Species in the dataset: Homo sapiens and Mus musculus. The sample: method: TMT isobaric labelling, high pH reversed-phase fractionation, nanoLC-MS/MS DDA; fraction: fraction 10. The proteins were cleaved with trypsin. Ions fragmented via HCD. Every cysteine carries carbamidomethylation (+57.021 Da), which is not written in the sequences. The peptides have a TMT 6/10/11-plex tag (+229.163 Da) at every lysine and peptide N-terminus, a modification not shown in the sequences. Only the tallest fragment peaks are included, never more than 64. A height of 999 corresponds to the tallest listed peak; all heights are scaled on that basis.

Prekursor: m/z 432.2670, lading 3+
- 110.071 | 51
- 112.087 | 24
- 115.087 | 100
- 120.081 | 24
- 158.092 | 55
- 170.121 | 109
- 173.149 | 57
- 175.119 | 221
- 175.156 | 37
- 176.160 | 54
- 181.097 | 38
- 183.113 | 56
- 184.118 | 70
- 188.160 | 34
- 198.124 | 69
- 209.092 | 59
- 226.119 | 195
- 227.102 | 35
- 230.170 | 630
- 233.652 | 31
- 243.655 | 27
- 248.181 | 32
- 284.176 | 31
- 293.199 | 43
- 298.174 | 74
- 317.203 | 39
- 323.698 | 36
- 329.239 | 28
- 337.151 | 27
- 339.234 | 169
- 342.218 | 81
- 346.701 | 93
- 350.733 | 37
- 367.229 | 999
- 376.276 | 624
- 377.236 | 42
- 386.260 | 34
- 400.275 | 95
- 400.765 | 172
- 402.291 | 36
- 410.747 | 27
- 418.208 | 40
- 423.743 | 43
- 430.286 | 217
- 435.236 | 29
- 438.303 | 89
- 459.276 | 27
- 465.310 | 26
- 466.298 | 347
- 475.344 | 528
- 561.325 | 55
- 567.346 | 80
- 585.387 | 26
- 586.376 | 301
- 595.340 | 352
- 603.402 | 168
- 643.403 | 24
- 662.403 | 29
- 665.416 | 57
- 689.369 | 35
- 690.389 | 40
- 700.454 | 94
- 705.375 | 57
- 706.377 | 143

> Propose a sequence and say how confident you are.
HVEPQVK
Probability: 99%

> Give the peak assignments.
b1 (367.23), intact tag (230.17), y1 (376.28), y2 (475.34), b3 (595.34), b2 (466.30), y3-NH3 (586.38), internal PQ (226.12), a1 (339.23), y3 (603.40), y4 (700.45), b4(2+) (346.70), a2 (438.30), y4-NH3(2+) (342.22), a3 (567.35), b3(2+) (298.17), b1(2+) (184.12), internal PQ-CO (198.12), internal EP-H2O (209.09), imm(H) (110.07), y4(2+) (350.73), internal EP (227.10), b2(2+) (233.65)

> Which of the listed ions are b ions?
b1, b2, b3 and b4.

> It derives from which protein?
Mitochondrial import inner membrane translocase subunit TIM14 (Dnajc19, Q9CQV7, Mus musculus), residues 28 to 34.

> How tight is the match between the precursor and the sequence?
The m/z calculates to 432.2676, so the error is -1.5 ppm.

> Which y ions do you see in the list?
y1, y2, y3 and y4.